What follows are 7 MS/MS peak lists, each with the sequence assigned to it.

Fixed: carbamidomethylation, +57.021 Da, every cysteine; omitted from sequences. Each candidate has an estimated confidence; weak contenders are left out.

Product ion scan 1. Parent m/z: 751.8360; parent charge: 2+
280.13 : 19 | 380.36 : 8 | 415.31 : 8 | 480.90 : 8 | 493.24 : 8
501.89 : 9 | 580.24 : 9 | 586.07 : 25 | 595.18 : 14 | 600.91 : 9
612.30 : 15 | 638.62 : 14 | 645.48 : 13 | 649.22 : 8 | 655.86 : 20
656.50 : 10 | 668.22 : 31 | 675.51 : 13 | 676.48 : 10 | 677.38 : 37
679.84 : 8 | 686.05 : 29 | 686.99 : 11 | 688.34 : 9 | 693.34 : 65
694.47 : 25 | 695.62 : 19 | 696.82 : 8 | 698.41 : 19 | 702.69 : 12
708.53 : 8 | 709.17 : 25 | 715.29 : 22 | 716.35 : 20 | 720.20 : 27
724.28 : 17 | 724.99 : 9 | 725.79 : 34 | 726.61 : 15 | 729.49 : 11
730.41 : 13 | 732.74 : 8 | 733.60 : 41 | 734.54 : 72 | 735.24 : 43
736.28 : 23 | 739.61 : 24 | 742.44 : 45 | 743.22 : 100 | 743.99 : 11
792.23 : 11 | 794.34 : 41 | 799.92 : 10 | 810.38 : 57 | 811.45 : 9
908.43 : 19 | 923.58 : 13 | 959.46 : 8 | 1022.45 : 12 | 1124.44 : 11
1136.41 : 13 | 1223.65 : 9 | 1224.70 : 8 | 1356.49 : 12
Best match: LHQNSLTNNNSM(ox)N
Estimated probability: 99%
Fragment assignments:
280.13 : 19 y2 | 380.36 : 8 ? | 415.31 : 8 ? | 480.90 : 8 y4 | 493.24 : 8 b4
501.89 : 9 ? | 580.24 : 9 b5 | 586.07 : 25 ? | 595.18 : 14 y5 | 600.91 : 9 ?
612.30 : 15 ? | 638.62 : 14 ? | 645.48 : 13 ? | 649.22 : 8 ? | 655.86 : 20 ?
656.50 : 10 ? | 668.22 : 31 ? | 675.51 : 13 ? | 676.48 : 10 ? | 677.38 : 37 ?
679.84 : 8 ? | 686.05 : 29 ? | 686.99 : 11 ? | 688.34 : 9 ? | 693.34 : 65 b6
694.47 : 25 b6 13C | 695.62 : 19 ? | 696.82 : 8 ? | 698.41 : 19 ? | 702.69 : 12 ?
708.53 : 8 ? | 709.17 : 25 y6 | 715.29 : 22 ? | 716.35 : 20 ? | 720.20 : 27 ?
724.28 : 17 ? | 724.99 : 9 ? | 725.79 : 34 ? | 726.61 : 15 ? | 729.49 : 11 ?
730.41 : 13 ? | 732.74 : 8 ? | 733.60 : 41 ? | 734.54 : 72 ? | 735.24 : 43 ?
736.28 : 23 ? | 739.61 : 24 ? | 742.44 : 45 ? | 743.22 : 100 p-18(2+) | 743.99 : 11 ?
792.23 : 11 y7-18 | 794.34 : 41 b7 | 799.92 : 10 ? | 810.38 : 57 y7 | 811.45 : 9 y7 13C
908.43 : 19 b8 | 923.58 : 13 y8 | 959.46 : 8 ? | 1022.45 : 12 b9 | 1124.44 : 11 y10
1136.41 : 13 b10 | 1223.65 : 9 b11 | 1224.70 : 8 b11 13C | 1356.49 : 12 ?

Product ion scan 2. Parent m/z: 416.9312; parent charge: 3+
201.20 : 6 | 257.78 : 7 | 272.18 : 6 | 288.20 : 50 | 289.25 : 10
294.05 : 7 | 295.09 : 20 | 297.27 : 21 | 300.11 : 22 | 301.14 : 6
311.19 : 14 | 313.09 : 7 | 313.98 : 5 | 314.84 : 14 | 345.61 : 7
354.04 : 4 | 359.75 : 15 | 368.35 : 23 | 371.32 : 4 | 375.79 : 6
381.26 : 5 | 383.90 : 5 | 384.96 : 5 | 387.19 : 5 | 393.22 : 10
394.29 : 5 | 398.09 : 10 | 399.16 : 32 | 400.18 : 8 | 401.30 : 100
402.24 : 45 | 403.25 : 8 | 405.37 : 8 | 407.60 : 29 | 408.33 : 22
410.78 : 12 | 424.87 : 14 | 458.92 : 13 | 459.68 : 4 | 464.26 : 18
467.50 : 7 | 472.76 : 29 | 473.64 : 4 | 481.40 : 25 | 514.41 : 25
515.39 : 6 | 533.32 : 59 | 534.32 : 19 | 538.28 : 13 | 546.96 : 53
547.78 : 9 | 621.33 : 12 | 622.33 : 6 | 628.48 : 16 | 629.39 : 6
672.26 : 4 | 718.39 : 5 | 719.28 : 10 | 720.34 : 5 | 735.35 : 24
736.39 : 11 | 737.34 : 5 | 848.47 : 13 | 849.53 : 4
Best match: GVTHLLNILIR
Estimated probability: 99%
Fragment assignments:
201.20 : 6 y3(2+) | 257.78 : 7 y4(2+) | 272.18 : 6 ? | 288.20 : 50 y2 | 289.25 : 10 ?
294.05 : 7 ? | 295.09 : 20 ? | 297.27 : 21 ? | 300.11 : 22 ? | 301.14 : 6 ?
311.19 : 14 b6(2+) | 313.09 : 7 ? | 313.98 : 5 ? | 314.84 : 14 y5(2+) | 345.61 : 7 ?
354.04 : 4 ? | 359.75 : 15 ? | 368.35 : 23 b7(2+) | 371.32 : 4 y6(2+) | 375.79 : 6 ?
381.26 : 5 ? | 383.90 : 5 ? | 384.96 : 5 ? | 387.19 : 5 ? | 393.22 : 10 ?
394.29 : 5 ? | 398.09 : 10 y10(3+) | 399.16 : 32 ? | 400.18 : 8 ? | 401.30 : 100 y3
402.24 : 45 ? | 403.25 : 8 ? | 405.37 : 8 ? | 407.60 : 29 ? | 408.33 : 22 ?
410.78 : 12 ? | 424.87 : 14 b8(2+) | 458.92 : 13 ? | 459.68 : 4 ? | 464.26 : 18 ?
467.50 : 7 ? | 472.76 : 29 ? | 473.64 : 4 ? | 481.40 : 25 b9(2+) | 514.41 : 25 y4
515.39 : 6 y4 13C | 533.32 : 59 ? | 534.32 : 19 ? | 538.28 : 13 ? | 546.96 : 53 y9(2+)
547.78 : 9 ? | 621.33 : 12 b6 | 622.33 : 6 b6 13C | 628.48 : 16 y5 | 629.39 : 6 y5 13C
672.26 : 4 ? | 718.39 : 5 b7-17 | 719.28 : 10 ? | 720.34 : 5 ? | 735.35 : 24 b7
736.39 : 11 b7 13C | 737.34 : 5 ? | 848.47 : 13 b8 | 849.53 : 4 b8 13C

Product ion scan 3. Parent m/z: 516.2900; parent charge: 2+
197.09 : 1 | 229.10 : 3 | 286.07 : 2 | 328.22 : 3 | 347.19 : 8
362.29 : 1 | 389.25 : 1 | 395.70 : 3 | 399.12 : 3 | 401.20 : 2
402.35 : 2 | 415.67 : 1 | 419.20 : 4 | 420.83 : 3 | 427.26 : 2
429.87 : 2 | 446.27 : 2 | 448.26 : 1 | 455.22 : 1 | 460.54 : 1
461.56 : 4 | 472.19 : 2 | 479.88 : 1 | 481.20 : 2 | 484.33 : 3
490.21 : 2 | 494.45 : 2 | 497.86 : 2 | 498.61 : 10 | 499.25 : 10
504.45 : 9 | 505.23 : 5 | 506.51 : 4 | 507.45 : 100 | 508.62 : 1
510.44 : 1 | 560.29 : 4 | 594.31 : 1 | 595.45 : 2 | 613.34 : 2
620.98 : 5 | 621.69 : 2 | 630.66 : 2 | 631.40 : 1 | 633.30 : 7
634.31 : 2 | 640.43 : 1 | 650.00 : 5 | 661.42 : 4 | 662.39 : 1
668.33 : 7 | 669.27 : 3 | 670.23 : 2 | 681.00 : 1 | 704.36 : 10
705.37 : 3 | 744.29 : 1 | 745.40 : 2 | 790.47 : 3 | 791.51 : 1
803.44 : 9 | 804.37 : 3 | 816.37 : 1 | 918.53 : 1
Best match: IDVALTGSQK
Estimated probability: 98%
Fragment assignments:
197.09 : 1 ? | 229.10 : 3 b2 | 286.07 : 2 ? | 328.22 : 3 b3 | 347.19 : 8 ?
362.29 : 1 ? | 389.25 : 1 ? | 395.70 : 3 ? | 399.12 : 3 b4 | 401.20 : 2 ?
402.35 : 2 ? | 415.67 : 1 ? | 419.20 : 4 y4 | 420.83 : 3 ? | 427.26 : 2 ?
429.87 : 2 ? | 446.27 : 2 ? | 448.26 : 1 ? | 455.22 : 1 ? | 460.54 : 1 ?
461.56 : 4 ? | 472.19 : 2 ? | 479.88 : 1 ? | 481.20 : 2 ? | 484.33 : 3 a5
490.21 : 2 ? | 494.45 : 2 ? | 497.86 : 2 ? | 498.61 : 10 ? | 499.25 : 10 ?
504.45 : 9 ? | 505.23 : 5 ? | 506.51 : 4 ? | 507.45 : 100 p-18(2+) | 508.62 : 1 ?
510.44 : 1 ? | 560.29 : 4 ? | 594.31 : 1 ? | 595.45 : 2 b6-18 | 613.34 : 2 b6
620.98 : 5 ? | 621.69 : 2 ? | 630.66 : 2 ? | 631.40 : 1 ? | 633.30 : 7 y6
634.31 : 2 y6 13C | 640.43 : 1 ? | 650.00 : 5 ? | 661.42 : 4 ? | 662.39 : 1 ?
668.33 : 7 ? | 669.27 : 3 ? | 670.23 : 2 ? | 681.00 : 1 ? | 704.36 : 10 y7
705.37 : 3 y7 13C | 744.29 : 1 ? | 745.40 : 2 ? | 790.47 : 3 ? | 791.51 : 1 ?
803.44 : 9 y8 | 804.37 : 3 y8 13C | 816.37 : 1 ? | 918.53 : 1 ?

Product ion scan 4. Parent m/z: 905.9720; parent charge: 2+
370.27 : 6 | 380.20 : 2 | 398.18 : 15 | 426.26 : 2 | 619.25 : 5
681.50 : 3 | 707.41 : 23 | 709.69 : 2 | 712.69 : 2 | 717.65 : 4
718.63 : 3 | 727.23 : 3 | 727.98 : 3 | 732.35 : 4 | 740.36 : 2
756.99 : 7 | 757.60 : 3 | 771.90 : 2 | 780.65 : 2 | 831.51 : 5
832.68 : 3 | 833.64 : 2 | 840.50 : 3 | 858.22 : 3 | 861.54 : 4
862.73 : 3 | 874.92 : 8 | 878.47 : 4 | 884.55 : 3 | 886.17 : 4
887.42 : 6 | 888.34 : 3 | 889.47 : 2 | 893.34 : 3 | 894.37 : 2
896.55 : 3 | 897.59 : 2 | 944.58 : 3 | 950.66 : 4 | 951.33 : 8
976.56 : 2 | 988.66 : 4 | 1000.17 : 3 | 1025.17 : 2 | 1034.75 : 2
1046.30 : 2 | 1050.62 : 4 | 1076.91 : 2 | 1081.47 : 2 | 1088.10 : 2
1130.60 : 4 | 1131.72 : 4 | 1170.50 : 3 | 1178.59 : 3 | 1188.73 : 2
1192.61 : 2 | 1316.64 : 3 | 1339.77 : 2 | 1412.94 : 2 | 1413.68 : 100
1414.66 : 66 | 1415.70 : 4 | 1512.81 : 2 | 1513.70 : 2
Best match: SPNVPGEGEIVLFGGNPK
Estimated probability: 99%
Fragment assignments:
370.27 : 6 a4 | 380.20 : 2 b4-18 | 398.18 : 15 b4 | 426.26 : 2 ? | 619.25 : 5 y6
681.50 : 3 ? | 707.41 : 23 y14(2+) | 709.69 : 2 ? | 712.69 : 2 ? | 717.65 : 4 ?
718.63 : 3 ? | 727.23 : 3 ? | 727.98 : 3 ? | 732.35 : 4 y7 | 740.36 : 2 ?
756.99 : 7 y15(2+) | 757.60 : 3 ? | 771.90 : 2 ? | 780.65 : 2 ? | 831.51 : 5 y8
832.68 : 3 y8 13C | 833.64 : 2 ? | 840.50 : 3 ? | 858.22 : 3 ? | 861.54 : 4 ?
862.73 : 3 ? | 874.92 : 8 ? | 878.47 : 4 ? | 884.55 : 3 ? | 886.17 : 4 ?
887.42 : 6 ? | 888.34 : 3 ? | 889.47 : 2 ? | 893.34 : 3 ? | 894.37 : 2 ?
896.55 : 3 ? | 897.59 : 2 ? | 944.58 : 3 y9 | 950.66 : 4 ? | 951.33 : 8 ?
976.56 : 2 ? | 988.66 : 4 ? | 1000.17 : 3 ? | 1025.17 : 2 ? | 1034.75 : 2 ?
1046.30 : 2 ? | 1050.62 : 4 ? | 1076.91 : 2 ? | 1081.47 : 2 ? | 1088.10 : 2 ?
1130.60 : 4 y11 | 1131.72 : 4 y11 13C | 1170.50 : 3 ? | 1178.59 : 3 ? | 1188.73 : 2 ?
1192.61 : 2 b12 | 1316.64 : 3 y13 | 1339.77 : 2 b13 | 1412.94 : 2 ? | 1413.68 : 100 y14
1414.66 : 66 y14 13C | 1415.70 : 4 ? | 1512.81 : 2 y15 | 1513.70 : 2 y15 13C

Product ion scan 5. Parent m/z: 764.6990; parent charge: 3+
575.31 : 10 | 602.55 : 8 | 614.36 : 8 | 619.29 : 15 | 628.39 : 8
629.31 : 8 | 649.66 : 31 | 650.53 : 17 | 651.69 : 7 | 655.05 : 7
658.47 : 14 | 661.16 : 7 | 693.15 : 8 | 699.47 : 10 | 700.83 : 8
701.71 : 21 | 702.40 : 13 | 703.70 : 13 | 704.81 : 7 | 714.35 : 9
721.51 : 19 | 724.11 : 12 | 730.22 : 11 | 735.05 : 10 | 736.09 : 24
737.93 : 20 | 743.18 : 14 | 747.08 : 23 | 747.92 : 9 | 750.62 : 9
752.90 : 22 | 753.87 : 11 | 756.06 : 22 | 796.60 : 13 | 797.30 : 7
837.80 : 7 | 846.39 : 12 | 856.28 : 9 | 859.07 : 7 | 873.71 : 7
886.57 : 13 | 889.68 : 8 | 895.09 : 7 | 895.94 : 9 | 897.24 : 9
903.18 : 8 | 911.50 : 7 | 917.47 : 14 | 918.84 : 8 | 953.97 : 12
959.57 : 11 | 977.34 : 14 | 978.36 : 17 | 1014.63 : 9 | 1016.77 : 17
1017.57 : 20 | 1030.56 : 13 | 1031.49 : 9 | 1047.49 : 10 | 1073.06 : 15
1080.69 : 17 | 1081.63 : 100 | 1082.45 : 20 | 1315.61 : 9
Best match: GSLEQSVNASQTISEADAKDEL
Estimated probability: 90%
Fragment assignments:
575.31 : 10 y5 | 602.55 : 8 ? | 614.36 : 8 ? | 619.29 : 15 ? | 628.39 : 8 ?
629.31 : 8 ? | 649.66 : 31 b13-18(2+) | 650.53 : 17 ? | 651.69 : 7 ? | 655.05 : 7 ?
658.47 : 14 b13(2+) | 661.16 : 7 ? | 693.15 : 8 ? | 699.47 : 10 ? | 700.83 : 8 ?
701.71 : 21 ? | 702.40 : 13 ? | 703.70 : 13 ? | 704.81 : 7 ? | 714.35 : 9 ?
721.51 : 19 ? | 724.11 : 12 ? | 730.22 : 11 ? | 735.05 : 10 ? | 736.09 : 24 ?
737.93 : 20 ? | 743.18 : 14 ? | 747.08 : 23 ? | 747.92 : 9 ? | 750.62 : 9 ?
752.90 : 22 ? | 753.87 : 11 ? | 756.06 : 22 ? | 796.60 : 13 y15(2+) | 797.30 : 7 ?
837.80 : 7 ? | 846.39 : 12 y16(2+) | 856.28 : 9 ? | 859.07 : 7 ? | 873.71 : 7 ?
886.57 : 13 b9 | 889.68 : 8 y17(2+) | 895.09 : 7 b18(2+) | 895.94 : 9 ? | 897.24 : 9 ?
903.18 : 8 ? | 911.50 : 7 ? | 917.47 : 14 ? | 918.84 : 8 ? | 953.97 : 12 ?
959.57 : 11 ? | 977.34 : 14 ? | 978.36 : 17 ? | 1014.63 : 9 ? | 1016.77 : 17 b20(2+)
1017.57 : 20 ? | 1030.56 : 13 ? | 1031.49 : 9 ? | 1047.49 : 10 ? | 1073.06 : 15 ?
1080.69 : 17 ? | 1081.63 : 100 ? | 1082.45 : 20 ? | 1315.61 : 9 b13

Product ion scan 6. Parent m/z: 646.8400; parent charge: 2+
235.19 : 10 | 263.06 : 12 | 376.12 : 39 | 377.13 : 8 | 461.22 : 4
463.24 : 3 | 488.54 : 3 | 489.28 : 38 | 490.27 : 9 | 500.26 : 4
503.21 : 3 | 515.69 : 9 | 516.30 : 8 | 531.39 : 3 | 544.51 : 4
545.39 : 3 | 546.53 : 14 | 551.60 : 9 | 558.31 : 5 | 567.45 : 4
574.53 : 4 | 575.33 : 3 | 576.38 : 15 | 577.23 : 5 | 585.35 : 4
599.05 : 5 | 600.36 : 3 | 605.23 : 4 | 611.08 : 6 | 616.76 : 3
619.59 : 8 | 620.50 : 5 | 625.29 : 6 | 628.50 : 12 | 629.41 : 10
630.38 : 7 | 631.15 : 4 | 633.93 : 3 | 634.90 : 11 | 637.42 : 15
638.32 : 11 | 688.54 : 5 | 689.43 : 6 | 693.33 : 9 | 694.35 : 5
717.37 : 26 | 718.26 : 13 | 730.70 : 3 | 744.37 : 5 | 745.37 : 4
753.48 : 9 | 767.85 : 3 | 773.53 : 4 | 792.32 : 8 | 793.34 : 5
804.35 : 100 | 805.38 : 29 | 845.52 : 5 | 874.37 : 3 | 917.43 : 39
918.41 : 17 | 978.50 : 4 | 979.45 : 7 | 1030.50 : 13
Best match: DFLISPSGTEVK
Estimated probability: 99%
Fragment assignments:
235.19 : 10 a2 | 263.06 : 12 b2 | 376.12 : 39 b3 | 377.13 : 8 b3 13C | 461.22 : 4 a4
463.24 : 3 ? | 488.54 : 3 ? | 489.28 : 38 b4 | 490.27 : 9 b4 13C | 500.26 : 4 ?
503.21 : 3 ? | 515.69 : 9 y10(2+) | 516.30 : 8 ? | 531.39 : 3 ? | 544.51 : 4 ?
545.39 : 3 ? | 546.53 : 14 ? | 551.60 : 9 ? | 558.31 : 5 b5-18 | 567.45 : 4 ?
574.53 : 4 ? | 575.33 : 3 ? | 576.38 : 15 b5 | 577.23 : 5 b5 13C | 585.35 : 4 ?
599.05 : 5 ? | 600.36 : 3 ? | 605.23 : 4 ? | 611.08 : 6 ? | 616.76 : 3 ?
619.59 : 8 ? | 620.50 : 5 ? | 625.29 : 6 ? | 628.50 : 12 ? | 629.41 : 10 ?
630.38 : 7 ? | 631.15 : 4 ? | 633.93 : 3 ? | 634.90 : 11 ? | 637.42 : 15 ?
638.32 : 11 ? | 688.54 : 5 ? | 689.43 : 6 ? | 693.33 : 9 ? | 694.35 : 5 ?
717.37 : 26 y7 | 718.26 : 13 y7 13C | 730.70 : 3 ? | 744.37 : 5 ? | 745.37 : 4 ?
753.48 : 9 ? | 767.85 : 3 ? | 773.53 : 4 ? | 792.32 : 8 ? | 793.34 : 5 ?
804.35 : 100 y8 | 805.38 : 29 y8 13C | 845.52 : 5 ? | 874.37 : 3 ? | 917.43 : 39 y9
918.41 : 17 ? | 978.50 : 4 ? | 979.45 : 7 ? | 1030.50 : 13 y10

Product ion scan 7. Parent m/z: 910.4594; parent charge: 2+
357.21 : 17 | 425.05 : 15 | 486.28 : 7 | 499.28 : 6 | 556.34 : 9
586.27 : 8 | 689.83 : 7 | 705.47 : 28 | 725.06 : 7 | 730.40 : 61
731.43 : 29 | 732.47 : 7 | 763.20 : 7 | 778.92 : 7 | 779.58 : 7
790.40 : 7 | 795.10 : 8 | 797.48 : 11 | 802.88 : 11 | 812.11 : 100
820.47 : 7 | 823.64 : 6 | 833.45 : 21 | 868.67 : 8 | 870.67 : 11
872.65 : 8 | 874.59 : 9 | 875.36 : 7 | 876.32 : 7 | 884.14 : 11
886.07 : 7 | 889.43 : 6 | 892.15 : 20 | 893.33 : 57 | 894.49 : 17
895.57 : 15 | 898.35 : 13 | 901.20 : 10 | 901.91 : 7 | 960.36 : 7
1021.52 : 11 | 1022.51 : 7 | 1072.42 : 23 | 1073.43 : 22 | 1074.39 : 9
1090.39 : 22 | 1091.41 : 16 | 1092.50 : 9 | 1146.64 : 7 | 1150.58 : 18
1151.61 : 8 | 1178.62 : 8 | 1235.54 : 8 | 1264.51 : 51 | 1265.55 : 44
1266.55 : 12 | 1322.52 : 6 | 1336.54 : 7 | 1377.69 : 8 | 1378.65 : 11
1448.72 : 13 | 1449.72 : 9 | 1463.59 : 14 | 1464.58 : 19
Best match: ELEAINEQYPFEPLK
Estimated probability: 99%
Fragment assignments:
357.21 : 17 y3 | 425.05 : 15 b4-18 | 486.28 : 7 y4 | 499.28 : 6 ? | 556.34 : 9 b5
586.27 : 8 ? | 689.83 : 7 y11(2+) | 705.47 : 28 ? | 725.06 : 7 y12(2+) | 730.40 : 61 y6
731.43 : 29 y6 13C | 732.47 : 7 ? | 763.20 : 7 ? | 778.92 : 7 ? | 779.58 : 7 ?
790.40 : 7 ? | 795.10 : 8 ? | 797.48 : 11 ? | 802.88 : 11 ? | 812.11 : 100 ?
820.47 : 7 ? | 823.64 : 6 ? | 833.45 : 21 ? | 868.67 : 8 ? | 870.67 : 11 ?
872.65 : 8 ? | 874.59 : 9 ? | 875.36 : 7 ? | 876.32 : 7 ? | 884.14 : 11 ?
886.07 : 7 ? | 889.43 : 6 ? | 892.15 : 20 ? | 893.33 : 57 y7 | 894.49 : 17 y7 13C
895.57 : 15 ? | 898.35 : 13 ? | 901.20 : 10 ? | 901.91 : 7 ? | 960.36 : 7 ?
1021.52 : 11 y8 | 1022.51 : 7 y8 13C | 1072.42 : 23 b9-18 | 1073.43 : 22 ? | 1074.39 : 9 ?
1090.39 : 22 b9 | 1091.41 : 16 b9 13C | 1092.50 : 9 ? | 1146.64 : 7 ? | 1150.58 : 18 y9
1151.61 : 8 y9 13C | 1178.62 : 8 ? | 1235.54 : 8 ? | 1264.51 : 51 y10 | 1265.55 : 44 y10 13C
1266.55 : 12 ? | 1322.52 : 6 ? | 1336.54 : 7 ? | 1377.69 : 8 y11 | 1378.65 : 11 ?
1448.72 : 13 y12 | 1449.72 : 9 y12 13C | 1463.59 : 14 b12 | 1464.58 : 19 ?

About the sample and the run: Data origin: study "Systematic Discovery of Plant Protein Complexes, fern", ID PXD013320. Origin (species): Ceratopteris richardii. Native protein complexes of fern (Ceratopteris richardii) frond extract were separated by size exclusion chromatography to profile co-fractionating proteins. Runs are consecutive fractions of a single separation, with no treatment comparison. For digestion, trypsin was used. Recorded on Orbitrap Fusion. Fragment masses are of low resolution, good to about 0.5 m/z.